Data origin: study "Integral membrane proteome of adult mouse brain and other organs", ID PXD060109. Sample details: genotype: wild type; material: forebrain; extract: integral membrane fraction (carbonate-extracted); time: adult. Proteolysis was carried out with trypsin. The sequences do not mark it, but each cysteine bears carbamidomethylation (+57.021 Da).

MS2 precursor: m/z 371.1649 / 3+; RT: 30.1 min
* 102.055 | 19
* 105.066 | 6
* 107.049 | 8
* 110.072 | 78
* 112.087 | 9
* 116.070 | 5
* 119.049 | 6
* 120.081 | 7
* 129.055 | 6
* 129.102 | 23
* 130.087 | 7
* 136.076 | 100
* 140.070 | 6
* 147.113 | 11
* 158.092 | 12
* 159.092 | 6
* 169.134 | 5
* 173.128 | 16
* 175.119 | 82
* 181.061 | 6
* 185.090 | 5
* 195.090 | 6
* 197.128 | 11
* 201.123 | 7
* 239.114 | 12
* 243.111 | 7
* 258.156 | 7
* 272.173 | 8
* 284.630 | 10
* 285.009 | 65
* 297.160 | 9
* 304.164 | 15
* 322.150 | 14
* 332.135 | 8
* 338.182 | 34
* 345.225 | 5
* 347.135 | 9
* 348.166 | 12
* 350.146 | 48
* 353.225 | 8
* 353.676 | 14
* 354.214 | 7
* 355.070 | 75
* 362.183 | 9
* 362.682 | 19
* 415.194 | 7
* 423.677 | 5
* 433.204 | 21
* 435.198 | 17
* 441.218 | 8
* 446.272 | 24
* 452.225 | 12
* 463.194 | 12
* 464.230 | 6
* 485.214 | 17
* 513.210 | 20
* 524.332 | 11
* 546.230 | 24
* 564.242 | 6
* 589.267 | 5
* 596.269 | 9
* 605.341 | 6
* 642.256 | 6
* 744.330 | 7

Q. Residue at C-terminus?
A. Arginine [R].

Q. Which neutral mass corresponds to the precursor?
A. 1110.473 Da [(m/z − 1.00728) × 3].

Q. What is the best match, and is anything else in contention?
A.
1. ETHYENYR 0.95

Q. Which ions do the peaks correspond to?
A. 102.06 is a1; 110.07 is immonium H; 112.09 is immonium R-NH3; 136.08 is immonium Y; 158.09 is y1-NH3; 175.12 is y1; 239.11 is int(TH); 338.18 is y2; 350.15 is b3-H2O; 435.20 is y3-NH3; 452.23 is y3; 513.21 is b4-H2O; 564.24 is y4-NH3; 642.26 is b5-H2O; 744.33 is y5

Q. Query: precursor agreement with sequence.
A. Using the theoretical m/z of 371.1650, one obtains an error of -0.1 ppm.

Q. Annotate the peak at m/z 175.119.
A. For m/z 175.119, the assignment is y1: the last residue (R), charge 1+.

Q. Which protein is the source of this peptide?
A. Septin-4 (Septin4, P28661), residues 401 to 408.